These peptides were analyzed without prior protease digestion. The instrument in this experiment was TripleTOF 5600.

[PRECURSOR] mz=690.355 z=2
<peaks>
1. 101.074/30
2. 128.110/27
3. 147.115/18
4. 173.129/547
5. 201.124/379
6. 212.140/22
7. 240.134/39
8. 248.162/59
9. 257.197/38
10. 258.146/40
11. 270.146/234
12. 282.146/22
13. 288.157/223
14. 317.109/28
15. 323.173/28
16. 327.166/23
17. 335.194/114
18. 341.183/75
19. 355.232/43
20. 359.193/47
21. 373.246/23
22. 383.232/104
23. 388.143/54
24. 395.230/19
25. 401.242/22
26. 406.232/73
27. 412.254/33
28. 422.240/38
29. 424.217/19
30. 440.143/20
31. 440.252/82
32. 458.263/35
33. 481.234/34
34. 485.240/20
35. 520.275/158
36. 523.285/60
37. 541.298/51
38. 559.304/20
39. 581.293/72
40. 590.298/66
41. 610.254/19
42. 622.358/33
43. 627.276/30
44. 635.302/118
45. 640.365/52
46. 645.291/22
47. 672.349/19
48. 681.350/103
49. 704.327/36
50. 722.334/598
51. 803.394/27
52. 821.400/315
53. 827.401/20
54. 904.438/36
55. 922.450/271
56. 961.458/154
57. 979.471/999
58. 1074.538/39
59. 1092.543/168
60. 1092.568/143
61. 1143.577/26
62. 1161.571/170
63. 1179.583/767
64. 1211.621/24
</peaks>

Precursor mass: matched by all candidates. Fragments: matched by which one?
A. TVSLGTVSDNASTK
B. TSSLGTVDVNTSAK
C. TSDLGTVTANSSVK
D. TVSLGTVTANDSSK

Chosen: A (TVSLGTVSDNASTK). Counting the matched b and y ions gives 17 for A, 3 for B, 1 for C and 13 for D.

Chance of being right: 99%
Fragment matches: y1 at 147.115, a2 at 173.129, b2 at 201.124, SLG-H2O internal at 240.134, y2 at 248.162, SLG internal at 258.146, b3-H2O at 270.146, b3 at 288.157, SDN internal at 317.109, y3 at 335.194, SLGT internal at 359.193, a4 at 373.246, b4-H2O at 383.232, SDNA internal at 388.143, b4 at 401.242, y4 at 406.232, b5-H2O at 440.252, b5 at 458.263, y10-H2O(2+) at 481.234, y5 at 520.275, b6-H2O at 541.298, b6 at 559.304, y12-H2O(2+) at 581.293, y12(2+) at 590.298, y6 at 635.302, b7-H2O at 640.365, prec-H2O(2+) at 681.350, y7-H2O at 704.327, y7 at 722.334, y8-H2O at 803.394, y8 at 821.400, y9-H2O at 904.438, y9 at 922.450, y10-H2O at 961.458, y10 at 979.471, y11-H2O at 1074.538, y12-H2O at 1161.571, y12 at 1179.583